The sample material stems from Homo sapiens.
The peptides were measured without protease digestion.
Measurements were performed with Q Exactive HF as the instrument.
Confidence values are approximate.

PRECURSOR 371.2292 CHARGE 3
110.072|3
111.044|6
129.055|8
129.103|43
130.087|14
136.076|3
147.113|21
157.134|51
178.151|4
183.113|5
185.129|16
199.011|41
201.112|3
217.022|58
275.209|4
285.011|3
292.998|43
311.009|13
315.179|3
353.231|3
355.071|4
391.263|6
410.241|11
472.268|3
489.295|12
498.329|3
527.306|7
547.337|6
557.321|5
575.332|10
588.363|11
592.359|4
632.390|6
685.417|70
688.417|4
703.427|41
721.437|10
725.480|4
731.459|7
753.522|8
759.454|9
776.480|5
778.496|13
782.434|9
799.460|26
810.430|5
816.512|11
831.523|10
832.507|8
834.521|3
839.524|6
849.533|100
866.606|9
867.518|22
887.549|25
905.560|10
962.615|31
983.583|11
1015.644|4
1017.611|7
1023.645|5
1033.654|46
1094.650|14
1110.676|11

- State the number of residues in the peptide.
  Peptide length = 9 residues.

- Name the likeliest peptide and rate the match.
  KALNPVRWK (confidence 0.99)

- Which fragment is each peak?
  * 129.10 = y1-H2O
* 130.09 = y1-NH3
* 147.11 = y1
* 183.11 = b2-NH3
* 410.24 = b4-NH3
* 472.27 = y3-NH3
* 489.30 = y3
* 588.36 = y4
* 685.42 = y5
* 782.43 = y6-NH3
* 799.46 = y6
* 983.58 = y8

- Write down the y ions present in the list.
  y1, y3, y4, y5, y6 and y8.

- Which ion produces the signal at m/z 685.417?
  It is y5 at m/z 685.417: the last 5 residues (PVRWK), charge 1+.

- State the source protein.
  S-adenosylmethionine-dependent nucleotide dehydratase RSAD2 (RSAD2, Q8WXG1), residues 238 to 246.

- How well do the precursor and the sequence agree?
  The error is -0.4 ppm relative to the theoretical m/z of 371.2293.